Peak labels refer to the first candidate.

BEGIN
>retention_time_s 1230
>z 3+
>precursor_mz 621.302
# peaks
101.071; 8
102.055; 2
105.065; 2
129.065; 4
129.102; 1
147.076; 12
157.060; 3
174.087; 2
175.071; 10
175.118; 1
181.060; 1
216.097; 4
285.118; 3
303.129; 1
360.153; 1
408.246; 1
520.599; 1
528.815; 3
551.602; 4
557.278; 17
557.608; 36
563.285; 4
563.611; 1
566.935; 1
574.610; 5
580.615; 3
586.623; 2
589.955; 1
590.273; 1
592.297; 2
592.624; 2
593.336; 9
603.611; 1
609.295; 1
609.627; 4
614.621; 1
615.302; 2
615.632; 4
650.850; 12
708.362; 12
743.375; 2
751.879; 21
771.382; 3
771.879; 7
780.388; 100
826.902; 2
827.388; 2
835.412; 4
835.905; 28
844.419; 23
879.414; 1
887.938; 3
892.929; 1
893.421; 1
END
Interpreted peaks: 101.071 [imm(Q)] | 102.055 [imm(E)] | 147.076 [a2+] | 157.060 [b2-H2O+] | 175.071 [b2+] | 175.118 [y1+] | 216.097 [internal SQ] | 285.118 [b3-H2O+] | 303.129 [b3+] | 360.153 [b4+] | 408.246 [y6++] | 520.599 [y13+++] | 528.815 [y8++] | 563.285 [y14+++] | 593.336 [y9++] | 615.302 [parent-H2O+++] | 615.632 [parent-NH3+++] | 650.850 [y10++] | 708.362 [y11++] | 751.879 [y12++] | 771.382 [y13-H2O++] | 771.879 [y13-NH3++] | 780.388 [y13++] | 835.412 [y14-H2O++] | 835.905 [y14-NH3++] | 844.419 [y14++] | 879.414 [y15-NH3++] | 887.938 [y15++]
Interpretation: SSQGSDDEQIKRENIR
Estimated confidence: almost certain
Modifications: none
Elemental formula: C73H124N26O31
Calculated mass: 1860.8926 Da
Intensity explained: 74%

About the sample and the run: Sample organism: Homo sapiens. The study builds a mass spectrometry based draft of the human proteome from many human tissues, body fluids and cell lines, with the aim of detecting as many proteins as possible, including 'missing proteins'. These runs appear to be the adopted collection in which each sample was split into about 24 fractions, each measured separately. Spectra were acquired by HCD fragmentation.